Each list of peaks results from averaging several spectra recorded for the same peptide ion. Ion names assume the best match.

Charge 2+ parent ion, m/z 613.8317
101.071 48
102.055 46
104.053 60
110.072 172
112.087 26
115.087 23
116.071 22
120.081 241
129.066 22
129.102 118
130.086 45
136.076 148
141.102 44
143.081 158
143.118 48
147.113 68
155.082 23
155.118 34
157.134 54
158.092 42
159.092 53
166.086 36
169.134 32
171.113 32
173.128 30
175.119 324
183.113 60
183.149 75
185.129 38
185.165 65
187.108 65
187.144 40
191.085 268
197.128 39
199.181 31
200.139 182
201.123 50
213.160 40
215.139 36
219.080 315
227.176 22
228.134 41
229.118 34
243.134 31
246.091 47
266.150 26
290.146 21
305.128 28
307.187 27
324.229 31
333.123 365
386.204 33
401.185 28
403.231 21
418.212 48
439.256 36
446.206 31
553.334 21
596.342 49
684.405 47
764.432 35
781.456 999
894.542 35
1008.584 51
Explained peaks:
781.456  y7
333.123  b3
175.119  y1
219.080  b2
191.085  a2
200.139  NI-CO internal
104.053  Imm-M
1008.584  y9
201.123  LD-CO internal
596.342  y5-NH3
418.212  a4
246.091  MN internal
684.405  y6
158.092  y1-NH3
228.134  NI internal
439.256  y8-NH3++
764.432  y7-NH3
894.542  y8
229.118  LD internal
386.204  y3-NH3
199.181  LL-CO internal
324.229  PLL internal
446.206  b4
305.128  a3
307.187  y5++
112.087  Imm-R-NH3
266.150  PAP internal
227.176  LL internal
403.231  y3
290.146  y2
Proposed sequence: SMNIPAPLLDR
Confidence in the match: 0.99
Modifications: none; From protein: Lon protease (lon, P0A9M0); Residues: 474-484; Residues whose order the peaks leave open: S1-M2, P7-L8

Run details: Biological source: Escherichia coli. Fragmentation technique: HCD.